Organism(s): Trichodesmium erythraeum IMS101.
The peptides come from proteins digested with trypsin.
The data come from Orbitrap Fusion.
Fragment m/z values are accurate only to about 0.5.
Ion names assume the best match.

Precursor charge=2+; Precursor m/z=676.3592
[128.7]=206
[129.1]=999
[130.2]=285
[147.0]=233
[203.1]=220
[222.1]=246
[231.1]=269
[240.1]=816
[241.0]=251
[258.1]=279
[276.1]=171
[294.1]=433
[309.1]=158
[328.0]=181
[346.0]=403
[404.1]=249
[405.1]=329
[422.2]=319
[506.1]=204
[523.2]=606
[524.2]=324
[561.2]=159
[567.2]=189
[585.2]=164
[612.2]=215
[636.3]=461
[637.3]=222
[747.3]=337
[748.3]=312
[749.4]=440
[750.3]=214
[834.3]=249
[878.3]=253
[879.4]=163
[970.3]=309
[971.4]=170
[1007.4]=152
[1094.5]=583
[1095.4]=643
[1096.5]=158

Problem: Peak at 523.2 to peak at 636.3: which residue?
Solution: Observed 113.1, residue mass 113.1, matched to leucine or isoleucine (L/I).

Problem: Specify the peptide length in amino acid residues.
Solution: It contains 11 residues.

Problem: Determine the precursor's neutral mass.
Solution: Taking the proton mass 1.00728 off the m/z and then multiplying by 2 gives 1350.704 Da.

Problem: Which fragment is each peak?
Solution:
y1 +K 147.0
y2 +F 294.1
y3 +Q 422.2
y4 +T 523.2
y5 +L 636.3
y6 +I 749.4
y7 +E 878.3
y8 +E 1007.4
y9 +S 1094.5
y10++ +K 612.2
b2 +EK 258.1
y1-H2O 129.1
y2-H2O 276.1
y3-H2O 404.1
y3-NH3 405.1
b2-H2O 240.1
b3-NH3 328.0
b5-H2O 585.2
y5 M+1 637.3
y6 M+1 750.3
y7 M+1 879.4

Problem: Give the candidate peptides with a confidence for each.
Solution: EKSEEILTQFK
Estimated probability: 0.99
Other contenders: none close